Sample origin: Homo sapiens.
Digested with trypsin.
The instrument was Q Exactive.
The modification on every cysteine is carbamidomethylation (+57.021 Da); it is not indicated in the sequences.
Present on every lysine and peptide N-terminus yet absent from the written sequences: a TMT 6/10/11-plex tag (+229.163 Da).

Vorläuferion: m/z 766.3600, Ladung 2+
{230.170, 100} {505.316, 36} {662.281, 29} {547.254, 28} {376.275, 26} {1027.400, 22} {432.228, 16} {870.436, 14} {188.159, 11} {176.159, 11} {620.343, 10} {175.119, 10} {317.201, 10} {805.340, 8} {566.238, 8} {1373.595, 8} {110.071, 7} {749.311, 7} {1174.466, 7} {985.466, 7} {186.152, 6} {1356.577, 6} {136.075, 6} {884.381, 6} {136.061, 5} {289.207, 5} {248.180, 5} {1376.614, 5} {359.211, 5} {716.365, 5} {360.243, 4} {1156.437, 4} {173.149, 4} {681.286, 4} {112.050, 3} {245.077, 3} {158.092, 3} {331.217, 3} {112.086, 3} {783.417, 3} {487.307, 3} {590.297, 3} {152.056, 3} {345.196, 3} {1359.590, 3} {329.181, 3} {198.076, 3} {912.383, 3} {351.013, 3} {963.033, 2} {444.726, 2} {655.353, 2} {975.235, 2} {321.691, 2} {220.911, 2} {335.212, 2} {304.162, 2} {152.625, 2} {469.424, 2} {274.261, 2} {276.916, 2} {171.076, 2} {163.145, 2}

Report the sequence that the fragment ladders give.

Since the precursor at m/z 766.3600 has charge 2+, its neutral mass is 1530.705 Da.

Stepping through the y ions from the C-terminus, beginning from water plus a proton (19.018):
y1 376.275: +357.257 = K(+229.16)
y2 505.316: +129.041 = E
y3 620.343: +115.027 = D
Subtract the last y ion from the whole peptide (MH+): 911.37 = a gap, not read here

The b ladder begins at 1.007 (a proton) and is read from the N-terminus:
b1 359.211: +358.204 = E with the terminal +229.16
b 749.311: +390.100 = a gap, not read here
b 1027.400: +278.089 = a gap that could be D + Y, or F + M, or M + M(+15.99)
b 1156.437: +129.037 = E
Subtracting water and the last b ion from MH+: 357.27 = K(+229.16)

Between the cleavages of b 749.311 and y 620.343, by the precursor mass: 163.07 = Y

What the steps support is E<gap 390.100>YDEK; they leave the rest open.

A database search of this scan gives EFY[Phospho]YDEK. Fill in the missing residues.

390.100: FY[Phospho], 390.098 by calculation
The peptide's calculated mass is 1530.705 Da.

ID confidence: 0.98
Ions assigned: 376.275 -> y1; 505.316 -> y2; 620.343 -> y3; 359.211 -> b1; 749.311 -> b3; 1027.400 -> b5; 1156.437 -> b6; 487.307 -> y2-H2O; 331.217 -> a1; 136.075 -> Imm-Y; 230.170 -> intact tag